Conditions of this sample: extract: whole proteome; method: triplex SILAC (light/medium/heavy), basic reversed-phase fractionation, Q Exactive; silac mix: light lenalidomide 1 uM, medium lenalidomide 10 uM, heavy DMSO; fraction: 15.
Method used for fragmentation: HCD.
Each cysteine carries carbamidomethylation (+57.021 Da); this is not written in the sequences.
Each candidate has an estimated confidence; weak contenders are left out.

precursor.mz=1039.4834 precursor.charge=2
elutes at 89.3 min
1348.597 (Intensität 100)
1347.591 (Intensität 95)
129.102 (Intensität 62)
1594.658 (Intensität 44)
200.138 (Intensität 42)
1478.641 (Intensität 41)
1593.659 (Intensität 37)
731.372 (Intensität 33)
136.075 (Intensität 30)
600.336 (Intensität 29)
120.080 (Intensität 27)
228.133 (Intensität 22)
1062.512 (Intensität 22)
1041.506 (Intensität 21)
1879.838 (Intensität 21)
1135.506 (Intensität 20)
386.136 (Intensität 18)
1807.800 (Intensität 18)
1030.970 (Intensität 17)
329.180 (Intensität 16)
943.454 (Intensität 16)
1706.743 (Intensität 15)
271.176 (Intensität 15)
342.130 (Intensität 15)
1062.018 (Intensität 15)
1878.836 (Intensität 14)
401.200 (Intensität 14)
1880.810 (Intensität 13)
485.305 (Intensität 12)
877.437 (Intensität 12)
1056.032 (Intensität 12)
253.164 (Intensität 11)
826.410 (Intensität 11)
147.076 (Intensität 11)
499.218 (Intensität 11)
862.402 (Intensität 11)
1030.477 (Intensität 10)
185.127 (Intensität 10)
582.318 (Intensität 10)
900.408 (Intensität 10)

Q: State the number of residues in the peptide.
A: 17 residues in total.

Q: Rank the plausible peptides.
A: AKATLDMPDEEFRFNFF [near certain, 99%]

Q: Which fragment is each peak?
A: b12+ 1348.597; y10+ 1347.591; y12+ M+1 1594.658; b2+ 200.138; y11+ 1478.641; y12+ 1593.659; b7+ 731.372; b6+ 600.336; Imm-F 120.080; y15+ M+1 1879.838; y8+ 1135.506; y14+ 1807.800; p-NH3++ 1030.970; b9+ 943.454; y13+ 1706.743; b3+ 271.176; internal-PDE 342.130; y15+ 1878.836; internal-ATLD 401.200; b5+ 485.305; y6+ 877.437; b3-H2O+ 253.164; p-H2O++ 1030.477; b6-H2O+ 582.318

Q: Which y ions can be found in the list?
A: y6, y8, y10, y11, y12, y13, y14 and y15.

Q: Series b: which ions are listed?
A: b2, b3, b5, b6, b7, b9 and b12.

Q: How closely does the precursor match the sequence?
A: theoretical_mz=1039.4880; error=-4.5 ppm.

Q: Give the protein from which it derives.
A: UPF0488 protein C8orf33 (C8orf33, Q9H7E9), residues 213 to 229.